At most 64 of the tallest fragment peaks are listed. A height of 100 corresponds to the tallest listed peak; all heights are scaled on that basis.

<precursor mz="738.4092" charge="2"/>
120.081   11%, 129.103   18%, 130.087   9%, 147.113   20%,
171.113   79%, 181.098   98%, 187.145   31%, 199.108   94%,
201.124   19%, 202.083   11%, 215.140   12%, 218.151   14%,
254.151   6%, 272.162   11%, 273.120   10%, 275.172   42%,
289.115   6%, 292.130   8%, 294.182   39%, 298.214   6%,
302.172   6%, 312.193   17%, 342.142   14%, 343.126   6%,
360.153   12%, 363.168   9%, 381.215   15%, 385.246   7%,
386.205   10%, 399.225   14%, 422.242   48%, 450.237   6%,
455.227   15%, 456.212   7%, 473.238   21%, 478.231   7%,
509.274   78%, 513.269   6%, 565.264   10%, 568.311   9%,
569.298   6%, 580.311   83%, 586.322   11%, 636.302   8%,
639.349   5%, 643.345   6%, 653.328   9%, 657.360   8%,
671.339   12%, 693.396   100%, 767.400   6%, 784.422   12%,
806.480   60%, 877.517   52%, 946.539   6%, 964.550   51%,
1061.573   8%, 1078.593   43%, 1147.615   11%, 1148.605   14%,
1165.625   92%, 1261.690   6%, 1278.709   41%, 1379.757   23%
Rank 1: TPIAEIKN[+0.9840]LNSFK
Confidence: 75%
Other candidates: TPIAEIKNLN[+0.9840]SFK - 25%
Observed mass: 1474.804 Da
Assigned peaks for the first candidate: b_2-H2O+ (181.10), b_2+ (199.11), a_2+ (171.11), y_8+ (964.55), y_2+ (294.18), y_1+ (147.11), y_1-H2O+ (129.10), b_3+ (312.19), y_3+ (381.22), immonium F (120.08), y_1-NH3+ (130.09), y_4-NH3+ (478.23), y_8-H2O+ (946.54)

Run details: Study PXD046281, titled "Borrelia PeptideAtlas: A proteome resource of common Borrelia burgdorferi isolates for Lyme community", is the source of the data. The sample analysed here came from Borreliella burgdorferi. Conditions of this sample: run type: fraction series; strain: B31-5A4; extract: total proteome, high pH reversed-phase fractionation; fraction: fraction 13.